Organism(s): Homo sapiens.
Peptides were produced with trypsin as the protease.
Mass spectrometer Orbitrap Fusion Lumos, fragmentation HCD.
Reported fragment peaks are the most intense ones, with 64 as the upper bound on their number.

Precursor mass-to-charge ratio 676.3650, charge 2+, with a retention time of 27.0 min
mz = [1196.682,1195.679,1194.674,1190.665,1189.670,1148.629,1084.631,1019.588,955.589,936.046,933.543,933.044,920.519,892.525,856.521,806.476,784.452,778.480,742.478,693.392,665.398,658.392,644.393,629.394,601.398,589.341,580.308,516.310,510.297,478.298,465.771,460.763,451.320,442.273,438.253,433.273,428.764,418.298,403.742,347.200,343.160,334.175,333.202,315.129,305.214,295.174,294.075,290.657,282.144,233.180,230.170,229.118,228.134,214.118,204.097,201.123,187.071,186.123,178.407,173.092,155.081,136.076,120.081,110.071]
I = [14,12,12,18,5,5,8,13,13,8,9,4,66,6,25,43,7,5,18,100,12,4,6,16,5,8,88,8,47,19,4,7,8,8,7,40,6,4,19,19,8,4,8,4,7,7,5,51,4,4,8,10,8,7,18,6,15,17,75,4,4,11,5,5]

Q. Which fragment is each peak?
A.
y2 +AN	204.097
b1 +(+304.21)-Q	433.273
b2 +M(+15.99)	580.308
b3 +L	693.392
b4 +L	806.476
b5 +N	920.519
b6 +V	1019.588
b7 +E	1148.629
y2-NH3	187.071
y3-H2O	315.129
b2-CH4SO	516.310
b3-CH4SO	629.394
b4-CH4SO	742.478
b5-CH4SO	856.521
b6-CH4SO	955.589
b7-CH4SO	1084.631
a3	665.398
a4	778.480
a5	892.525
NVE internal	343.160
whole tag	305.214

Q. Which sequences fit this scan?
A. (+304.21)-QM(+15.99)LLNVEAN - firm

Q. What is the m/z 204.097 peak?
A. m/z 204.097 is due to y2, that is, the last 2 residues (AN), charge 1+.